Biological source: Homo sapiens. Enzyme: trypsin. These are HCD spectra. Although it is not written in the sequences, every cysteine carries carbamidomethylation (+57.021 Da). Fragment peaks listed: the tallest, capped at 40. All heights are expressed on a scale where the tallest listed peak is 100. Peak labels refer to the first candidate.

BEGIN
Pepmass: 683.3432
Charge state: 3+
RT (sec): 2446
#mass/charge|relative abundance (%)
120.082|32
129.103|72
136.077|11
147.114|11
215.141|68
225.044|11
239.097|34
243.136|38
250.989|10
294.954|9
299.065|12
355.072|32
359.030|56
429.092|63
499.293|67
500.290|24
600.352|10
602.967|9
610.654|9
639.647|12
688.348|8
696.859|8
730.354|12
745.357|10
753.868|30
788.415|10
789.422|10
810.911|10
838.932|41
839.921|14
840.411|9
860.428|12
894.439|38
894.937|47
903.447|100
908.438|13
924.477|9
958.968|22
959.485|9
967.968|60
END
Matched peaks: 129.103 y1-H2O, 147.114 y1, 215.141 a2, 243.136 b2, 745.357 y12-NH3^2+, 753.868 y12^2+, 838.932 y14^2+, 894.439 y15-H2O^2+, 894.937 y15-NH3^2+, 903.447 y15^2+, 958.968 y16-H2O^2+, 967.968 y16^2+
Suggested sequence: IEEGLDQINKDMRETEK (confidence 90%)
Molecular formula: C84H142N24O33S | Bonds covered: 5 of 16 | Protein: Synaptosomal-associated protein 23 (SNAP23, O00161) | Position in protein: 55-71 | Protein's organism: Homo sapiens | Residues whose order the peaks leave open: G4-L5, D6-E16